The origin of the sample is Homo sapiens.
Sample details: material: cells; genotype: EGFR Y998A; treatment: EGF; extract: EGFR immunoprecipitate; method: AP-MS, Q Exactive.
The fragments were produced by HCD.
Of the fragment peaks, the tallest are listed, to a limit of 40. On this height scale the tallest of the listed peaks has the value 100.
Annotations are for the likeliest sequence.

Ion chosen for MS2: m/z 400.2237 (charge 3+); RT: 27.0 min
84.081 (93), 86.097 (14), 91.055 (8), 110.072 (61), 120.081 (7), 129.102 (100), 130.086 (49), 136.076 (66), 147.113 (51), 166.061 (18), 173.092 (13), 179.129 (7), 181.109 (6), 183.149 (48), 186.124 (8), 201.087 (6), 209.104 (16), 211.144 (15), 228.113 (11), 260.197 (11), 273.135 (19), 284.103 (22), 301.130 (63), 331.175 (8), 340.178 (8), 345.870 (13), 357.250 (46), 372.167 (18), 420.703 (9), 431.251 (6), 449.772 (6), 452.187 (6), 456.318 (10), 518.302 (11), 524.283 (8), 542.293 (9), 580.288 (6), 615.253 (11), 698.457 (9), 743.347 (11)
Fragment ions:
mz,ion
84.081,immonium K-NH3
86.097,immonium L/I
110.072,immonium H
129.102,y1-H2O
130.086,y1-NH3
136.076,immonium Y
147.113,y1
173.092,internal-AE-CO
179.129,y3++
181.109,internal-HA-CO
183.149,internal-PI-CO
186.124,internal-GK
201.087,internal-AE
209.104,internal-HA
211.144,internal-PI
260.197,y2
273.135,a2
301.130,b2
345.870,y10+++
357.250,y3
372.167,b3
449.772,y9++
456.318,y4
518.302,y10++
615.253,b6
698.457,y7
743.347,b7
Call: YHAEGGKVPIK
P(correct): 0.99
Chemical formula: C55H87N15O15
Share of listed intensity explained: 86%
Measured neutral mass: 1197.649 Da
Order not fixed by the main ion series: none